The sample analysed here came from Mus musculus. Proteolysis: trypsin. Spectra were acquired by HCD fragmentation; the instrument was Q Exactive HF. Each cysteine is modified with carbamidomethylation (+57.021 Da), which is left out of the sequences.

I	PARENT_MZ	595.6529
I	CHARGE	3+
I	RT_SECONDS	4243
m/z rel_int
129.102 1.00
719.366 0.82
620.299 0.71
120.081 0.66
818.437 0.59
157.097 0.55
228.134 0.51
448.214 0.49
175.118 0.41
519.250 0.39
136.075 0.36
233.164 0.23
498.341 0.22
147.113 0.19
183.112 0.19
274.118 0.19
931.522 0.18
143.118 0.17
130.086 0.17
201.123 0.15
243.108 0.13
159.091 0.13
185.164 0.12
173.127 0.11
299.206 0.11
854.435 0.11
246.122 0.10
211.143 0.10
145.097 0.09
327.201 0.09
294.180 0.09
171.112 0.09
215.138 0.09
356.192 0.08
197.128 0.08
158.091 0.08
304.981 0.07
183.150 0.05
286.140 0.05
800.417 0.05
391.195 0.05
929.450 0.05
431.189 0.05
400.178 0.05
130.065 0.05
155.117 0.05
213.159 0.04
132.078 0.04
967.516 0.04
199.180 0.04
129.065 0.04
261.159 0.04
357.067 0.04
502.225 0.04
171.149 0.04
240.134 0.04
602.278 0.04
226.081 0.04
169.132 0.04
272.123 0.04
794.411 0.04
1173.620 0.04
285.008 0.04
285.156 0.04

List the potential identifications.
{"GVAVDGLNQLVVTAGSER": "very high"}

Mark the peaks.
129.102  a(2)
719.366  y(7)
620.299  y(6)
818.437  y(8)
157.097  b(2)
228.134  b(3)
448.214  y(4)
175.118  y(1)
519.250  y(5)
183.112  internal-VT-H2O
931.522  y(9)
143.118  internal-VA-CO
201.123  internal-VT
243.108  internal-NQ
185.164  internal-LV-CO
173.127  internal-VT-CO
299.206  a(4)
854.435  b(9)
327.201  b(4)
171.112  internal-VA
356.192  internal-LNQ
158.091  y(1)-NH3
286.140  internal-AVD
800.417  y(8)-H2O
391.195  y(3)
431.189  y(4)-NH3
213.159  internal-LV
967.516  b(10)
129.065  internal-AG
502.225  y(5)-NH3
272.123  internal-VDG
1173.620  y(11)
285.156  internal-GLN

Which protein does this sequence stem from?
WD repeat domain 36 (Wdr36, Q3TAQ9), residues 492 to 509.

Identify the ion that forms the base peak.
m/z 129.102 is identified as a(2), representing the first 2 residues (GV), charge 1+, minus CO.